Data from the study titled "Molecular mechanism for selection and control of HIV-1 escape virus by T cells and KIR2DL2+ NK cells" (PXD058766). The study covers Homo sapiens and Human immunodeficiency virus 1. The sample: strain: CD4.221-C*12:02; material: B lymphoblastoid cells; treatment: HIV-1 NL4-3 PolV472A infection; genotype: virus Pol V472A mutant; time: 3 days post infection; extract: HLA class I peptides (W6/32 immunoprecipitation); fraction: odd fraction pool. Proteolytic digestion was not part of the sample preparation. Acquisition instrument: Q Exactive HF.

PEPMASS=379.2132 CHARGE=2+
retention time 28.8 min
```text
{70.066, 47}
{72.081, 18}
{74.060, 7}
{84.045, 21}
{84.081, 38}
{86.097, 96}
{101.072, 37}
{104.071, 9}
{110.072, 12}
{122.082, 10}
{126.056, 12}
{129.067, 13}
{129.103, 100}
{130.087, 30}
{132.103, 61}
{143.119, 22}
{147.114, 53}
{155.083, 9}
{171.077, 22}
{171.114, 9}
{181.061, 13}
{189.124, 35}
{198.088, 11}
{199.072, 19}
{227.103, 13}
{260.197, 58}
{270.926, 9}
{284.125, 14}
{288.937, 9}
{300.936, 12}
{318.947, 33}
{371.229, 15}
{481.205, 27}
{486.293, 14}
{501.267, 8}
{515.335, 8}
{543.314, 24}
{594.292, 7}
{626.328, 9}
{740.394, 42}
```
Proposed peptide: GAKPAGSGL
Certainty: 85%
Other candidates: GAAAQLGGI (prob. 5%)
More than one sequence is compatible with the scan.
Modifications: none
Theoretical neutral mass: 756.4130 Da
Error: -1.5 ppm
Backbone bonds with an ion: 4 of 8
Source protein: AT-rich interactive domain-containing protein 5A (ARID5A, Q03989)
Position in protein: 475-483
Protein's organism: Homo sapiens
Neutral mass: 756.412 Da
Order not fixed by the main ion series: G1-A2, P4-S7
What each peak is for the leading candidate:
- Imm-P, 70.066
- Imm-K-NH3, 84.081
- Imm-L/I, 86.097
- a2, 101.072
- b2, 129.067
- y1, 132.103
- y2-H2O, 171.114
- y2, 189.124
- y6, 501.267
- b8, 626.328